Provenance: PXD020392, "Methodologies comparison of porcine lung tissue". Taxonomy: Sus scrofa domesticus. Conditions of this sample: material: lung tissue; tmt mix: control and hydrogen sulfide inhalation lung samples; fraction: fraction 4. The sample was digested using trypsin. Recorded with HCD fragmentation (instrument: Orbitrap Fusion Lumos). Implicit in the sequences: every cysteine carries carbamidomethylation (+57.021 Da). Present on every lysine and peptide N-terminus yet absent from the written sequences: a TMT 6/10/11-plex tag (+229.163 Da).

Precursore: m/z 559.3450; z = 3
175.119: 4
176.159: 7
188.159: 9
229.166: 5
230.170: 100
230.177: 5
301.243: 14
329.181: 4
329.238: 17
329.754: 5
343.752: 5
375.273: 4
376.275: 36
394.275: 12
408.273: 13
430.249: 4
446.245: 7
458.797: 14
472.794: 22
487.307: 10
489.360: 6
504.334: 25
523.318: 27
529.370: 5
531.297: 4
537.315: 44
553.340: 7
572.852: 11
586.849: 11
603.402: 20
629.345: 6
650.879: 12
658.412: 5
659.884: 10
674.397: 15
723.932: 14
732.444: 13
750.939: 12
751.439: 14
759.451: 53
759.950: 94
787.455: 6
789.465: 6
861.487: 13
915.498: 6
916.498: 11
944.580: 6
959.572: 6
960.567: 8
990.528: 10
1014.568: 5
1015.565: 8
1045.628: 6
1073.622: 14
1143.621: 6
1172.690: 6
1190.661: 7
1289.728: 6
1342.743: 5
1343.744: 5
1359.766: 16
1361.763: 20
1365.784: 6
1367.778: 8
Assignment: VKEEEVQK 0.99
Monoisotopic mass: 1675.0125 Da
Error: +0.4 ppm
Intensity explained: 47%
Bonds covered: 7 of 7
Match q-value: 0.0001
Protein match: Golgin B1 (GOLGB1, A0A0B8RVV9)
Protein's organism: Sus scrofa
Precursor neutral mass: 1675.013 Da
Stretches of unproven order: none
Marked peaks: 376.275 y1, 504.334 y2, 603.402 y3, 732.444 y4, 861.487 y5, 990.528 y6, 674.397 y7^2, 329.238 b1, 343.752 b2^2, 408.273 b3^2, 944.580 b4, 472.794 b4^2, 1073.622 b5, 537.315 b5^2, 1172.690 b6, 586.849 b6^2, 650.879 b7^2, 487.307 y2-NH3, 301.243 a1, 1045.628 a5, 553.340 precursor-H2O^3, 230.170 tag ion